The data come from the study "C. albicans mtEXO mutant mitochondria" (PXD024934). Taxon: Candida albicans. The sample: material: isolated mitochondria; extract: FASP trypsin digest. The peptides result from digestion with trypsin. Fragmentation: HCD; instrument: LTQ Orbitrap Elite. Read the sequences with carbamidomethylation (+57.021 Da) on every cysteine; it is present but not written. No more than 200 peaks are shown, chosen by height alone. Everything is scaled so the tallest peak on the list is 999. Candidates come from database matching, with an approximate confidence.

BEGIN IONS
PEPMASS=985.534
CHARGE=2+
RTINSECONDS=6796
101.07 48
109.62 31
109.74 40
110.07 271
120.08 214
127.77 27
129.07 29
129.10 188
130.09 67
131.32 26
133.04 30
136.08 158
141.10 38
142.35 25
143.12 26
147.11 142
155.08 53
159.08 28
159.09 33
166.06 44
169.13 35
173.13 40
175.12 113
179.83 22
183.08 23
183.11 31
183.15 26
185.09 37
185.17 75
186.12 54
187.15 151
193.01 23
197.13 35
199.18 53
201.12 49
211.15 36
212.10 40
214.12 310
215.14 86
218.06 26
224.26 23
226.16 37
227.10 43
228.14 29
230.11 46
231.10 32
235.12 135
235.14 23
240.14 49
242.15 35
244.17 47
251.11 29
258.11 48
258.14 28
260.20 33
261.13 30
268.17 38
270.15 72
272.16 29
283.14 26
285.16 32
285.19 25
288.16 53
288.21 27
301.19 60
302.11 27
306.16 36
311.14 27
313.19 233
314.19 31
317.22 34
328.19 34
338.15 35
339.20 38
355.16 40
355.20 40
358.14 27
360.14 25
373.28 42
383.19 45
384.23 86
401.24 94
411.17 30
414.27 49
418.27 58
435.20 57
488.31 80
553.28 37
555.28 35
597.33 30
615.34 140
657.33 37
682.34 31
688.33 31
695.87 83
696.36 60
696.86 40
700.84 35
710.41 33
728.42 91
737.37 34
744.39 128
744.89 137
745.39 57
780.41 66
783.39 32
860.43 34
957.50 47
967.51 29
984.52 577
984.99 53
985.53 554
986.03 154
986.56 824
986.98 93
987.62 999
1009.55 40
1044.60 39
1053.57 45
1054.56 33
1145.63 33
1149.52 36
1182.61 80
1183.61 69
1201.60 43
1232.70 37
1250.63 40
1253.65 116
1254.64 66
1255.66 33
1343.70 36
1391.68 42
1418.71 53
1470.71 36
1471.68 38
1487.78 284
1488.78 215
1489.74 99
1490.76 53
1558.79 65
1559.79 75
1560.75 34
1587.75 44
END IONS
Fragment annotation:
parent(2+) 985.53
b2 214.12
y13 1487.78
immonium H 110.07
b3 313.19
y13 M+1 1488.78
immonium F 120.08
parent(2+) M+1 986.03
y13(2+) M+1 744.89
y13(2+) 744.39
y11 1253.65
y1 175.12
NVVA internal 384.23
y12(2+) 695.87
y10 1182.61
y14 M+1 1559.79
y10 M+1 1183.61
y14 1558.79
y13(2+) M+2 745.39
PHAE internal 435.20
a2 186.12
y9 1053.57
VAP internal 268.17
y13-NH3 1470.71
APH internal 306.16
HAE internal 338.15
a3 285.19
Proposed sequence: VNVVAPHAETAMTLTIFR - confident
Calculated mass: 1969.0455 Da
Matched intensity: 32%
Bond coverage: 9 of 17
Measured neutral mass: 1969.053 Da
Order not shown by the fragments: V1-N2, T10-F17